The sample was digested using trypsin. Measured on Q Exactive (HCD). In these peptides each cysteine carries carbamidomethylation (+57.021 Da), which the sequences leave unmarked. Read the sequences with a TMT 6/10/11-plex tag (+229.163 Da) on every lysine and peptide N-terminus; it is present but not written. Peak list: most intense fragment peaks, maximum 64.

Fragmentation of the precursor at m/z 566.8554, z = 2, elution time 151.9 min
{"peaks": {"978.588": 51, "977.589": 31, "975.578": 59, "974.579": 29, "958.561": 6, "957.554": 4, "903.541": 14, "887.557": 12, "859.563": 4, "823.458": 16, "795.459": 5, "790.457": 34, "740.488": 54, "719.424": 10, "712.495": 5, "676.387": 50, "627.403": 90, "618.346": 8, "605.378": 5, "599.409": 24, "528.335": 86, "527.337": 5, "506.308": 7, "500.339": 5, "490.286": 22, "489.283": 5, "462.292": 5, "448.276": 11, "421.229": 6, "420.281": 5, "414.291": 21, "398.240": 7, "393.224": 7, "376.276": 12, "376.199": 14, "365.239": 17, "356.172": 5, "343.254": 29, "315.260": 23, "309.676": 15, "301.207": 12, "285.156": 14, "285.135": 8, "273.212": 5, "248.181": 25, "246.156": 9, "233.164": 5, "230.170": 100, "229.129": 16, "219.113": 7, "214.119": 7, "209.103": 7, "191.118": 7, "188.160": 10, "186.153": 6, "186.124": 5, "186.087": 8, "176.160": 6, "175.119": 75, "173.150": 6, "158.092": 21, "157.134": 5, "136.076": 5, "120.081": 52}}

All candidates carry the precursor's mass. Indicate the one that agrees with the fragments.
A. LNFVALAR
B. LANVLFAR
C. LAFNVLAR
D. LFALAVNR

B
Matched b and y ion counts: 5 for A, 13 for B, 7 for C and 3 for D.

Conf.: almost certain
Peak annotations:
| m/z | ion |
|---|---|
| 120.081 | Imm-F |
| 158.092 | y1-NH3 |
| 175.119 | y1 |
| 186.087 | internal AN |
| 186.124 | internal NV-CO |
| 191.118 | internal FA-CO |
| 214.119 | internal NV |
| 219.113 | internal FA |
| 229.129 | y2-NH3 |
| 230.170 | whole tag |
| 246.156 | y2 |
| 285.156 | internal ANV |
| 315.260 | a1 |
| 343.254 | b1 |
| 376.199 | y3-NH3 |
| 393.224 | y3 |
| 398.240 | internal ANVL |
| 414.291 | b2 |
| 489.283 | y4-NH3 |
| 500.339 | a3 |
| 506.308 | y4 |
| 528.335 | b3 |
| 599.409 | a4 |
| 605.378 | y5 |
| 627.403 | b4 |
| 712.495 | a5 |
| 719.424 | y6 |
| 740.488 | b5 |
| 790.457 | y7 |
| 859.563 | a6 |
| 887.557 | b6 |